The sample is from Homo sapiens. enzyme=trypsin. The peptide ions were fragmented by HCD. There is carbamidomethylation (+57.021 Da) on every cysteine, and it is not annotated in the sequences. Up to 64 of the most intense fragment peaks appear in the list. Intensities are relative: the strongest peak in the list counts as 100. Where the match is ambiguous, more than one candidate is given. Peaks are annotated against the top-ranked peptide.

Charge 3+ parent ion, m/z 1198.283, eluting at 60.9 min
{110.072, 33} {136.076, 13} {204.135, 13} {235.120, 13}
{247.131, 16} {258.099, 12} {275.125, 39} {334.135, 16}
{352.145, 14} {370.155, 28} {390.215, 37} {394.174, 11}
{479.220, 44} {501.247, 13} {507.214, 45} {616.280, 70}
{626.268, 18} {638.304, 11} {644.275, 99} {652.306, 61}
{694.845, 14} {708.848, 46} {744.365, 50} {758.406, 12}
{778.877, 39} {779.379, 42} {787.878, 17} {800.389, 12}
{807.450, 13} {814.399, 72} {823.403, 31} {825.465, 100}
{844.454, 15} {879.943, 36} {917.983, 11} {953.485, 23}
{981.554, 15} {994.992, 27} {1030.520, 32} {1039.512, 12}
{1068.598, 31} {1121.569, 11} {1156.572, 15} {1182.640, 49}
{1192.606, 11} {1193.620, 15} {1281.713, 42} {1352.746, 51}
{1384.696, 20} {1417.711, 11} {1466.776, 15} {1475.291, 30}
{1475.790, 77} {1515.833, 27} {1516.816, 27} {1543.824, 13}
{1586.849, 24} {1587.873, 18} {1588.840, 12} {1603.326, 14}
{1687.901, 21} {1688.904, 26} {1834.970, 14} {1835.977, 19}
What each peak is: 825.465 = y7, 644.275 = b5, 1475.790 = y28^2 13C, 814.399 = b16-18^2, 616.280 = a5, 652.306 = b12^2, 1352.746 = y12, 744.365 = b14^2, 1182.640 = y10, 708.848 = b13^2, 507.214 = b4, 479.220 = a4, 1281.713 = y11, 779.379 = b15-18^2 13C, 778.877 = b15-18^2, 275.125 = int HH, 390.215 = y3, 879.943 = b17^2, 110.072 = immonium H, 1030.520 = b20-18^2, 823.403 = b16^2, 1068.598 = y9, 1475.291 = y28^2, 370.155 = b3, 994.992 = b19-18^2, 1688.904 = y15 13C, 1586.849 = y14, 953.485 = b18^2, 1687.901 = y15, 1384.696 = b26^2, 1835.977 = y16 13C, 626.268 = b5-18, 787.878 = b15^2, 247.131 = int HH-28, 844.454 = y15^2, 1466.776 = y28-17^2, 1156.572 = b22^2, 1834.970 = y16, 352.145 = b3-18, 204.135 = y2, 1543.824 = y29^2, 501.247 = y4-17, 235.120 = int HP, 136.076 = immonium Y, 1039.512 = b20^2, 758.406 = y13^2, 1192.606 = parent-17^3, 917.983 = y16^2
Peptide: MTHHHPTGYLGALASALFTAYAVNSRPPLQWGK
P(correct): 99%
Not ruled out: -
Modifications: none
Chemical formula: C165H246N46O43S
Monoisotopic mass: 3591.8198 Da
Source protein: ADP-ribosylhydrolase ARH1 (ADPRH, P54922)
Observed mass: 3591.827 Da